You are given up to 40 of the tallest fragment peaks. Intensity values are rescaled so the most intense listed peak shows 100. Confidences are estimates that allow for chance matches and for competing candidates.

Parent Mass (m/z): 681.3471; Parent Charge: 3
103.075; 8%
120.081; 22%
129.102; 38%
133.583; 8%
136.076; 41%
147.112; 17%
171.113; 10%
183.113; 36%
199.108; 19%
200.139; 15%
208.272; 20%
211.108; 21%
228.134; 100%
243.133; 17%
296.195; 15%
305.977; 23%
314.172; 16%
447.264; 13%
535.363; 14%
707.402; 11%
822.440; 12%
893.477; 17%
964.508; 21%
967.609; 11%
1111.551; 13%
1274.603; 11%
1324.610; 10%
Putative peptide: LNLEAINYM(+15.99)AADGDFKIK
Posterior probability: 99%
Chemical formula: C91H144N22O29S | Monoisotopic mass: 2041.0190 Da | Precursor mass error: +0.2 ppm | Explained intensity: 69% | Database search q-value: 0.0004 | Organism: Homo sapiens
Explained peaks: 120.08 [imm F], 129.10 [y1-H2O+], 136.08 [imm Y], 147.11 [y1+], 200.14 [a2+], 211.11 [b2-NH3+], 228.13 [b2+], 243.13 [int. LE], 314.17 [int. LEA], 535.36 [y4+], 707.40 [y6+], 822.44 [y7+], 893.48 [y8+], 964.51 [y9+], 1111.55 [y10+], 1274.60 [y11+]

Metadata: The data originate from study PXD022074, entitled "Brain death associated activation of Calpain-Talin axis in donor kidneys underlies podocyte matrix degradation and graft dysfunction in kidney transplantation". Sample origin: Homo sapiens. Sample conditions: run type: fraction series; material: kidney cortex biopsy, pooled; fraction: gel slice 23. Proteins were cut into peptides with trypsin. Instrument | Q Exactive HF.